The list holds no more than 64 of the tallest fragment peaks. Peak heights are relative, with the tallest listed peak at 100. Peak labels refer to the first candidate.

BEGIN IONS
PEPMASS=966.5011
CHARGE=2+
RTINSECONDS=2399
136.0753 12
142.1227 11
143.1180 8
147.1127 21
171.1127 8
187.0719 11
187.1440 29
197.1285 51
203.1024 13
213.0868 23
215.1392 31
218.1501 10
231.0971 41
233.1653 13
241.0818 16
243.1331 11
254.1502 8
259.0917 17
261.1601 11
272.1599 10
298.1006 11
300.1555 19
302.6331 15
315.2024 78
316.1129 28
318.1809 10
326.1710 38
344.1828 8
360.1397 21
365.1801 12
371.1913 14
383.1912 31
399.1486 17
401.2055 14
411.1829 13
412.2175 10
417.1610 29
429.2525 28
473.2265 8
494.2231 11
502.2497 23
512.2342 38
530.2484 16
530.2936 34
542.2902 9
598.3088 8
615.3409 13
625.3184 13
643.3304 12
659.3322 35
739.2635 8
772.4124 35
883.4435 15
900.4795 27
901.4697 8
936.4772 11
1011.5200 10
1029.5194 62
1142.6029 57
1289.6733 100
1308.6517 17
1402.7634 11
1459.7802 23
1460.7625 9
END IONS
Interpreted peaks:
m/z 147.1127: y1
m/z 218.1501: y2
m/z 315.2024: y3
m/z 530.2936: y5
m/z 659.3322: y6
m/z 772.4124: y7
m/z 900.4795: y8
m/z 1029.5194: y9
m/z 1142.6029: y10
m/z 1289.6733: y11
m/z 1402.7634: y12
m/z 1459.7802: y13
m/z 215.1392: b2
m/z 344.1828: b3
m/z 473.2265: b4
m/z 530.2484: b5
m/z 643.3304: b6
m/z 412.2175: y4-NH3
m/z 883.4435: y8-NH3
m/z 1011.5200: y9-H2O
m/z 197.1285: b2-H2O
m/z 326.1710: b3-H2O
m/z 512.2342: b5-H2O
m/z 625.3184: b6-H2O
m/z 187.1440: a2
m/z 502.2497: a5
m/z 143.1180: GI-CO internal
m/z 171.1127: GI internal
m/z 187.0719: EG internal
m/z 203.1024: TE-CO internal
m/z 213.0868: TE-H2O internal
m/z 231.0971: TE internal
m/z 233.1653: IF-CO internal
m/z 241.0818: EE-H2O internal
m/z 243.1331: LE internal
m/z 259.0917: EE internal
m/z 261.1601: IF internal
m/z 300.1555: EGI internal
m/z 316.1129: EEG internal
m/z 318.1809: GIF internal
m/z 360.1397: TEE internal
m/z 371.1913: LEQ internal
m/z 417.1610: TEEG internal
Putative IDs:
* ITEEGIFLEQLETNPAK: 0.99
Mods: none
Chemical formula: C86H138N20O30
Monoisotopic mass: 1930.9888 Da
Mass error: -0.6 ppm
Share of listed intensity explained: 80%
Neutral mass: 1930.988 Da
Stretches of unproven order: I1-T2, T13-N14

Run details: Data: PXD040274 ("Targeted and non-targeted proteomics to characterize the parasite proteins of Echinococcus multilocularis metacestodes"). This sample is of Echinococcus multilocularis origin. Sample conditions: material: metacestode vesicle tissue; method: nanoLC C18, Q Exactive, data-dependent label-free. For digestion, trypsin was used. Fragmentation used: HCD.